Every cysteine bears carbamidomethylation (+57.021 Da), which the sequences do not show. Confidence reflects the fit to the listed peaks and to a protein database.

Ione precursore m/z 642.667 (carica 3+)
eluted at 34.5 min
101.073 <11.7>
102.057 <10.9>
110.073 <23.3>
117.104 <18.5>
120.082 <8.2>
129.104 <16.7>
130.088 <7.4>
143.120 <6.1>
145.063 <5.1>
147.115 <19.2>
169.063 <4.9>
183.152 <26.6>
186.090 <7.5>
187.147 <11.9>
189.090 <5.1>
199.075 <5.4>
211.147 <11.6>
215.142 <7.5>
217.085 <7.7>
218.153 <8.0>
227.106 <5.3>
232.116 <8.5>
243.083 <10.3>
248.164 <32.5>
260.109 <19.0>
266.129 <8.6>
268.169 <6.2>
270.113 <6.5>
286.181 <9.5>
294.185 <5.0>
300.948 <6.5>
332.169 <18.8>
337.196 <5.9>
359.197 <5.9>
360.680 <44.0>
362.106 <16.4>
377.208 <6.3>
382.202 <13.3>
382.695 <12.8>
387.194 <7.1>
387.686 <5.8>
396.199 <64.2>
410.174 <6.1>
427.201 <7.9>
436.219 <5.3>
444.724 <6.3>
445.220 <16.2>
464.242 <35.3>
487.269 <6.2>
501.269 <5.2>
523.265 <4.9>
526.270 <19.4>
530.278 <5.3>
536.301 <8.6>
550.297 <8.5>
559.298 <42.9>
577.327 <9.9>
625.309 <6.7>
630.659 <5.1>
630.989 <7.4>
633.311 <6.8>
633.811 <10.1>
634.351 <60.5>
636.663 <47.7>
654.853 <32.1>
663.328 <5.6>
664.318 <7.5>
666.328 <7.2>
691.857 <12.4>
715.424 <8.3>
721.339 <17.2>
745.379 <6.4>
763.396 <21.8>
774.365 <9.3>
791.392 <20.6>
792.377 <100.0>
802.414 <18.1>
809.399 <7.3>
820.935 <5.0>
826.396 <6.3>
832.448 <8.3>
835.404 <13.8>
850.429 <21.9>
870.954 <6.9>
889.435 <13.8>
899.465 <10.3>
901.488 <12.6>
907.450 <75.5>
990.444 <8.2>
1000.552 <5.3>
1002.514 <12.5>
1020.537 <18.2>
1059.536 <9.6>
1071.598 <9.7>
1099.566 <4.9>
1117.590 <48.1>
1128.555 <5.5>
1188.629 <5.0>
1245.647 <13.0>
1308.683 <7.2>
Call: QGTSAVHGAPLGSEGISETK
How sure: near certain, 99%
Mods: none
Calculated monoisotopic mass: 1924.9490 Da
Share of listed intensity explained: 73%
Bonds covered: 16 of 19
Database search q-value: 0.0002
Protein match: Transketolase (tkt, A0A1D2K664)
Organism: Brochothrix thermosphacta
Residues whose order the peaks leave open: T3-V6
Interpreted peaks: 101.073 a1, 102.057 immonium E, 110.073 immonium H, 129.104 y1-H2O, 130.088 y1-NH3, 145.063 GS internal, 147.115 y1, 169.063 b2-NH3, 183.152 PL-CO internal, 186.090 b2, 189.090 TS internal, 199.075 SE-H2O internal, 211.147 PL internal, 217.085 SE internal, 248.164 y2, 266.129 HGA internal, 268.169 PLG internal, 270.113 b3-NH3, 332.169 b7-H2O²⁺, 359.197 y3-H2O, 360.680 b8-H2O²⁺, 377.208 y3, 382.202 y7²⁺, 387.194 LGSE internal, 396.199 b9-H2O²⁺, 427.201 b5-H2O, 444.724 b10-H2O²⁺, 445.220 b10-NH3²⁺, 464.242 y4, 501.269 b11-H2O²⁺, 526.270 b6-H2O, 550.297 y11-H2O²⁺, 559.298 y11²⁺, 577.327 y5, 634.351 y6, 636.663 precursor-H2O³⁺, 663.328 b7-H2O, 664.318 b7-NH3, 666.328 b15-H2O²⁺, 691.857 y14²⁺, 721.339 b8-NH3, 745.379 y7-H2O, 763.396 y7, 791.392 b9-H2O, 792.377 b9-NH3, 809.399 b9, 850.429 y8, 870.954 y18²⁺, 889.435 y9-H2O, 899.465 y19²⁺, 907.450 y9, 1002.514 b11-NH3, 1020.537 y10, 1059.536 b12-NH3, 1117.590 y11, 1188.629 y12, 1245.647 y13

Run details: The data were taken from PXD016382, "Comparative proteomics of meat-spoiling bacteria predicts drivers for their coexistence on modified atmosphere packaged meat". Experimental condition: material: bacterial cells; medium: meat simulation medium; time: exponential growth phase. Enzyme: trypsin. Mass spectrometer: Q Exactive HF-X. Fragmentation method: HCD.